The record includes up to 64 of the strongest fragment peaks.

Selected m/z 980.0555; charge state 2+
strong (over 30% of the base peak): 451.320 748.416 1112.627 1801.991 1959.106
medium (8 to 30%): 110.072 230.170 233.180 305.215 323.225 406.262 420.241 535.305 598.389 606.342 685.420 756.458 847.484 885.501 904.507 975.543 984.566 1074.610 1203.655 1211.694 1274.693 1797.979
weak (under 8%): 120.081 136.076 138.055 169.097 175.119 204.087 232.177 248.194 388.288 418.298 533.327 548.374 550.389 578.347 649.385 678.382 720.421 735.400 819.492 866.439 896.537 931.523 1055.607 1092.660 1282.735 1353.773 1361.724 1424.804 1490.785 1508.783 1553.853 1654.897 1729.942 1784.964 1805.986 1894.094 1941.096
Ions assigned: y1 at 451.32, y2 at 598.39, y3 at 685.42, y4 at 756.46, y5 at 885.50, y6 at 984.57, y7 at 1055.61, y8 at 1112.63, y9 at 1211.69, y10 at 1282.74, y11 at 1353.77, y12 at 1424.80, y13 at 1553.85, b1 at 406.26, b2 at 535.31, b3 at 606.34, b5 at 748.42, b6 at 847.48, b7 at 904.51, b8 at 975.54, b9 at 1074.61, b10 at 1203.66, b11 at 1274.69, b12 at 1361.72, b13 at 1508.78, b13-18 at 1490.79, a3 at 578.35, a5 at 720.42, a6 at 819.49, precursor at 1959.11, imm F at 120.08, whole tag at 305.22
Interpretation: (+304.21)-TEAAAVGAVEASFK(+304.21)
Probability correct: 99%
Alternative assignments: nothing close
Molecular formula: C75[13C]14H145N17[15N]4O27
Calculated monoisotopic mass: 1958.0970 Da
Mass error: -0.3 ppm
Explained intensity: 66%
Backbone bonds with an ion: 13 of 13
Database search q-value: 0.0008
Protein's organism: Python bivittatus
Neutral mass: 1958.096 Da
Termini: one end was not made by the enzyme
Stretches of unproven order: none

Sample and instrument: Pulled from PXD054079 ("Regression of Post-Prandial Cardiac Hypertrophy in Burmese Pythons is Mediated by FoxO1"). Sample: Python bivittatus. Experimental condition: material: heart ventricle tissue; mixed: pooled feeding timepoints (TMT multiplex). Digest: trypsin. Measured on Q Exactive HF-X. The software merged each recognised isotope cluster into one peak at charge 1.